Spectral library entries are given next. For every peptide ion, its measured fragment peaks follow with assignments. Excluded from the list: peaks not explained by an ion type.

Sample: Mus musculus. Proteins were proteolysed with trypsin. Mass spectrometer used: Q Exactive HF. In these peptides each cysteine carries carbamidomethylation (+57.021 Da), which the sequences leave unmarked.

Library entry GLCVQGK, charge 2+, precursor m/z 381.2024
72.081   13.3 imm. V / 84.045   2.0 imm. Q-NH3 / 84.081   10.6 imm. K-NH3 / 86.097   58.6 imm. L/I / 101.071   5.2 imm. Q / 129.103   9.0 y1-H2O / 130.086   4.4 y1-NH3 / 133.043   22.3 imm. C(cam) / 143.118   100.0 a2 / 147.113   8.4 y1
171.113   15.8 b2 / 186.087   1.2 internal QG / 186.124   1.1 y2-H2O / 204.134   15.4 y2 / 228.135   1.4 internal VQ / 232.111   15.3 internal CV-CO / 260.106   9.9 internal CV / 287.637   1.6 y5-NH3^2 / 296.149   4.3 y5^2 / 314.182   10.6 y3-H2O
315.166   17.3 y3-NH3 / 331.143   1.4 b3 / 332.193   14.5 y3 / 388.166   7.9 internal CVQ / 431.261   13.8 y4 / 445.185   1.4 internal CVQG / 574.265   5.2 y5-NH3 / 591.292   31.2 y5
Confidence in the match: confident